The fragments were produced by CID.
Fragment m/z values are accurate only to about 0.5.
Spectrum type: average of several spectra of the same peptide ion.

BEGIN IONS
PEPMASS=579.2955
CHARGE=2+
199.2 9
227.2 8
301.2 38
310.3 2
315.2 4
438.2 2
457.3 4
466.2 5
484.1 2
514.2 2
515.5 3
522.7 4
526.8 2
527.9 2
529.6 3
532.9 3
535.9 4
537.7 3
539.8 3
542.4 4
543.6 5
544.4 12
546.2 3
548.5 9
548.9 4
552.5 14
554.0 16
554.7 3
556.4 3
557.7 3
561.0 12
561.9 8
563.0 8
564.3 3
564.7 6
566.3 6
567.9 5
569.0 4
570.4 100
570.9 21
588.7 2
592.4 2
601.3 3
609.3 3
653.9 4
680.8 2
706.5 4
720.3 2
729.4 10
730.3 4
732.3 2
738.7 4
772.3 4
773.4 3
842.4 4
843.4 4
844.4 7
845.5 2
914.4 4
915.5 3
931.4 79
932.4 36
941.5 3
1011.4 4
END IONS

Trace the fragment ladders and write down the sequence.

Precursor m/z = 579.2955, charge = 2+, neutral mass = 1156.576 Da.

y ladder from the C-terminus, baseline water + proton = 19.018:
y2 310.3: +291.3 = possibly K/Q + Y (order not shown)
y3 438.2: +127.9 = K/Q
y4 566.3: +128.1 = K/Q
y5 729.4: +163.1 = Y
y6 844.4: +115.0 = D
y7 931.4: +87.0 = S
Remainder from the last y ion to MH+: 226.2 = possibly E + P, or L/I + L/I (order not shown)

b series from the N-terminal end, starting value H+ (1.007):
b2 227.2: +226.2 = possibly E + P, or L/I + L/I (order not shown)
b? 592.4: +365.2 = an unassigned stretch
b? 720.3: +127.9 = K/Q
b? 1011.4: +291.1 = possibly K/Q + Y (order not shown)
From: last b ion; to: whole peptide (MH+ - H2O); difference: 128.2 = K/Q

Across the two ladders, b 1011.4 to the complement of y 310.3: 163.1 = Y

So far the sequence reads <gap 226.2>SDY(K/Q)(K/Q)Y(K/Q), with masses in place of the unread parts.

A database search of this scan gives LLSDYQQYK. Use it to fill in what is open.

LL accounts for the 226.2 gap (calc. 226.168).
Total: 1156.576 Da calculated, 1156.576 Da from the precursor.

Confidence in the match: secure
Marked peaks:
y2+: 310.3
y3+: 438.2
y4+: 566.3
y5+: 729.4
y6+: 844.4
y7+: 931.4
b2+: 227.2
b5+: 592.4
b6+: 720.3
b8+: 1011.4
y7-NH3+: 914.4
a2+: 199.2
a5+: 564.3
precursor-H2O++: 570.4
y5+ 13C: 730.3
y6+ 13C: 845.5
y7-NH3+ 13C: 915.5
y7+ 13C: 932.4